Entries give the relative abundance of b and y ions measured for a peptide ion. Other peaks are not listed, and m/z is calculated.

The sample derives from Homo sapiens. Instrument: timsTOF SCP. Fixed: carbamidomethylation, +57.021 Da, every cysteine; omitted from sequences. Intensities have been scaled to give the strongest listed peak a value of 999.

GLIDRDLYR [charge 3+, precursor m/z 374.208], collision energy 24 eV
<pre>
338.182 <247> y(2)
361.701 <218> y(5)(2+)
419.214 <569> y(6)(2+)
451.266 <440> y(3)
475.756 <999> y(7)(2+)
532.298 <433> y(8)(2+)
566.293 <202> y(4)
</pre>

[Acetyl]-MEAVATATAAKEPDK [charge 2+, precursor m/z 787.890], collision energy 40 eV
<pre>
303.101 <405> b(2)
359.193 <249> y(3)
374.138 <510> b(3)
473.206 <999> b(4)
488.235 <245> y(4)
544.244 <223> b(5)
616.330 <198> y(5)
687.367 <421> y(6)
859.452 <362> y(8)
930.489 <42> y(9)
1031.537 <312> y(10)
1102.574 <303> y(11)
1201.642 <287> y(12)
1272.679 <270> y(13)
</pre>

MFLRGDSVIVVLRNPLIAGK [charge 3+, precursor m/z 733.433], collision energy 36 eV
<pre>
275.171 <749> y(3)
388.255 <705> y(4)
510.271 <999> b(9)(2+)
559.805 <838> b(10)(2+)
590.382 <81> y(11)(2+)
598.392 <705> y(6)
609.339 <624> b(11)(2+)
646.924 <859> y(12)(2+)
720.350 <419> b(6)
800.953 <543> b(14)(2+)
906.022 <845> b(16)(2+)
906.450 <470> b(8)
962.564 <661> b(17)(2+)
981.620 <213> y(9)
998.082 <301> b(18)(2+)
1019.534 <661> b(9)
1026.593 <448> b(19)(2+)
1080.689 <808> y(10)
</pre>

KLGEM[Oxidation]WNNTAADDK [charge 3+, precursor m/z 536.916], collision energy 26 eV
<pre>
262.140 <545> y(2)
288.147 <772> b(5)(2+)
377.167 <571> y(3)
438.208 <759> b(7)(2+)
448.204 <578> y(4)
519.241 <999> y(5)
575.286 <460> b(5)
581.271 <396> b(10)(2+)
620.289 <357> y(6)
684.280 <292> y(12)(2+)
734.332 <597> y(7)
761.365 <513> b(6)
848.374 <409> y(8)
875.408 <305> b(7)
1090.499 <143> b(9)
</pre>